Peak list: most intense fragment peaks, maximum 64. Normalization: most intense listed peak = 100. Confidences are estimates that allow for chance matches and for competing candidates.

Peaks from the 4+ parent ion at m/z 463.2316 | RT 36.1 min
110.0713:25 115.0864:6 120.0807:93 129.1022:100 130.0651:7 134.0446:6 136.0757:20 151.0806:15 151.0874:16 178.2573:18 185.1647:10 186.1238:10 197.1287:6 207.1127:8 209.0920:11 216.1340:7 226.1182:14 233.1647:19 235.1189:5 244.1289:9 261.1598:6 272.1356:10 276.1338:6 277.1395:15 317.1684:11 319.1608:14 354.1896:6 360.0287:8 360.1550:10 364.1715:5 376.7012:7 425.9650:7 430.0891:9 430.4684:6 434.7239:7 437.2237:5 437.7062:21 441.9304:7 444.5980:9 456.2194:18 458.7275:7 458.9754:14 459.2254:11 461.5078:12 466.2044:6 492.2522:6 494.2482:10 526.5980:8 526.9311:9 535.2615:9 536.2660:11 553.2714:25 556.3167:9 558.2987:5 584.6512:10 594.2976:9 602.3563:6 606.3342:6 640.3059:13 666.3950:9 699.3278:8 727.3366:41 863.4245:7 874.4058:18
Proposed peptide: DKSKEFQLFSSPHGKD, 98%
Modifications: none
Calculated mass: 1848.9006 Da
Precursor error: -1.8 ppm
Bond coverage: 9 of 15
Protein: Serotransferrin (TF, P02787)
Residues: 296-311
Species: Homo sapiens
Neutral mass: 1848.897 Da
Ions assigned:
110.0713 25 immonium H
115.0864 6 ?
120.0807 93 immonium F
129.1022 100 ?
130.0651 7 ?
134.0446 6 y1
136.0757 20 ?
151.0806 15 y3-18^2+
151.0874 16 ?
178.2573 18 ?
185.1647 10 ?
186.1238 10 internal GK
197.1287 6 ?
207.1127 8 ?
209.0920 11 ?
216.1340 7 a2
226.1182 14 b2-18
233.1647 19 internal LF-28
235.1189 5 internal PH
244.1289 9 b2
261.1598 6 internal LF
272.1356 10 ?
276.1338 6 internal FQ
277.1395 15 y5^2+
317.1684 11 ?
319.1608 14 y3
354.1896 6 ?
360.0287 8 ?
360.1550 10 ?
364.1715 5 y7^2+
376.7012 7 ?
425.9650 7 ?
430.0891 9 ?
430.4684 6 ?
434.7239 7 ?
437.2237 5 ?
437.7062 21 y8^2+
441.9304 7 ?
444.5980 9 ?
456.2194 18 y4
458.7275 7 parent-18^4+
458.9754 14 parent-17^4+
459.2254 11 parent-17^4+ isotope
461.5078 12 ?
466.2044 6 ?
492.2522 6 ?
494.2482 10 y9^2+
526.5980 8 ?
526.9311 9 ?
535.2615 9 y5-18
536.2660 11 y14^3+
553.2714 25 y5
556.3167 9 ?
558.2987 5 ?
584.6512 10 ?
594.2976 9 ?
602.3563 6 ?
606.3342 6 ?
640.3059 13 y6
666.3950 9 ?
699.3278 8 ?
727.3366 41 y7
863.4245 7 b7
874.4058 18 y8

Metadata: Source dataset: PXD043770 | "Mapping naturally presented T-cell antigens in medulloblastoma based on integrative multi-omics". The biological material was derived from Homo sapiens. Sample conditions: material: brain tumor tissue; clinical group: medulloblastoma; extract: HLA class II immunoprecipitation (Tü39 and L243). A protease was not used on the sample before the peptides were measured. Spectra were acquired by HCD fragmentation; the instrument was Orbitrap Fusion Lumos.